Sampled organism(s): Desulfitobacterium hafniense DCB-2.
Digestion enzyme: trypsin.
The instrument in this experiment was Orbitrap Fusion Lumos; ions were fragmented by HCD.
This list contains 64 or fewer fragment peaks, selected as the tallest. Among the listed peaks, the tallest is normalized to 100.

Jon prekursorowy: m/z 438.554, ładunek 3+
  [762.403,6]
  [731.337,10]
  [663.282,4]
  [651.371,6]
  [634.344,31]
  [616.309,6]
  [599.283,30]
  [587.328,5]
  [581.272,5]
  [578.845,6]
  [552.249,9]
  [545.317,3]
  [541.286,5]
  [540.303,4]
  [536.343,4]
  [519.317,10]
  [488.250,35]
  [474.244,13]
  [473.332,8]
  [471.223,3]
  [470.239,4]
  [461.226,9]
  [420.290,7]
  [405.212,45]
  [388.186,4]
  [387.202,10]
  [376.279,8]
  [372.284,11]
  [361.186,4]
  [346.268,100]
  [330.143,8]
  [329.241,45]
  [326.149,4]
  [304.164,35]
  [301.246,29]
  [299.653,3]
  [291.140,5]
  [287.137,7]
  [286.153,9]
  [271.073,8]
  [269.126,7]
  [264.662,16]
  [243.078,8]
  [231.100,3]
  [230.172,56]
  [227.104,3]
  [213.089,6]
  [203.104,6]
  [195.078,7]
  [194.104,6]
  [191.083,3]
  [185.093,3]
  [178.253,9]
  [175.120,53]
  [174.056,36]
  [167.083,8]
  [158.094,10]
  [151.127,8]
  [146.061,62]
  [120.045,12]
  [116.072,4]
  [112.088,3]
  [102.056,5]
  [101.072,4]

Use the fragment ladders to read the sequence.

The 3+ precursor ion, m/z 438.554, has neutral mass 1312.640 Da.

y series, C-terminal residue first, counted from water plus a proton (19.018):
y1 175.120: +156.102 = R
y2 304.164: +129.044 = E
y3 405.212: +101.048 = T
y4 552.249: +147.037 = M(+15.99)
Beyond the last y ion, up to the whole peptide (MH+): 761.40 = a stretch of undetermined residues

The b series is read from the N-terminus and starts from a proton (1.007):
b1 329.241: +328.234 = V with the terminal +229.16
b2 519.317: +190.076 = W(+3.99)
b3 634.344: +115.027 = D
b4 762.403: +128.059 = Q

The peptide in the match is [+229.1629]-VW[+3.9949]DQM[+15.9949]TER, at 1312.628 Da by calculation.

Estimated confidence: probable, 90%
Fragment assignments: 175.12 = y1, 304.16 = y2, 405.21 = y3, 552.25 = y4, 329.24 = b1, 519.32 = b2, 634.34 = b3, 762.40 = b4, 158.09 = y1-NH3, 286.15 = y2-H2O, 287.14 = y2-NH3, 387.20 = y3-H2O, 388.19 = y3-NH3, 194.10 = y3-H2O 2+, 488.25 = y4-CH4SO, 616.31 = y5-CH4SO, 663.28 = y5-NH3, 731.34 = y6-CH4SO, 301.25 = a1, 101.07 = imm Q, 102.06 = imm E, 112.09 = imm R-NH3, 230.17 = intact tag